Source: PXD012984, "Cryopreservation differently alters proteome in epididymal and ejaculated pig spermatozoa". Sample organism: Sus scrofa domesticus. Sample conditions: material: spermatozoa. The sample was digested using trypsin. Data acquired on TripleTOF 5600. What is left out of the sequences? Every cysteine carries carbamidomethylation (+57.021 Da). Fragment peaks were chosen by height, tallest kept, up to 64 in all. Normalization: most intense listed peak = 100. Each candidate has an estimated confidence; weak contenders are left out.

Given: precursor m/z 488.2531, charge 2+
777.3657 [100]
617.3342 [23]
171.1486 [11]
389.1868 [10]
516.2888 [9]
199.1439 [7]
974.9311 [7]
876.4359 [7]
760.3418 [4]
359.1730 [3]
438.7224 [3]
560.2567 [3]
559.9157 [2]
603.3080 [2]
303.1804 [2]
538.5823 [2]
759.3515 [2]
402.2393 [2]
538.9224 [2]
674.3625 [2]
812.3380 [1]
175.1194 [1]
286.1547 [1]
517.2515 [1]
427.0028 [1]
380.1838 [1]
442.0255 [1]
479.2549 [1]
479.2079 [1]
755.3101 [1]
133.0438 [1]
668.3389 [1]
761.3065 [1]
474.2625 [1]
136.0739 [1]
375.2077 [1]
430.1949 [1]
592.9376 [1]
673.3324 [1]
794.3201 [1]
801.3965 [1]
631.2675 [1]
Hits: {"VVCTNVQR": 0.90}
Modified residues: only the fixed ones | Calculated mass: 974.4967 Da | Error: -5.2 ppm | Explained intensity: 84% | Observed mass: 974.492 Da | Residues whose order the peaks leave open: none
Fragment matches:
  777.3657 y6
  617.3342 y5
  171.1486 a2
  389.1868 y6^2
  516.2888 y4
  199.1439 b2
  876.4359 y7
  760.3418 y6-NH3
  359.1730 b3
  438.7224 y7^2
  303.1804 y2
  759.3515 y6-H2O
  402.2393 y3
  175.1194 y1
  286.1547 y2-NH3
  380.1838 y6-H2O^2
  479.2549 prec-H2O^2
  133.0438 C(cam) immonium
  673.3324 b6
  801.3965 b7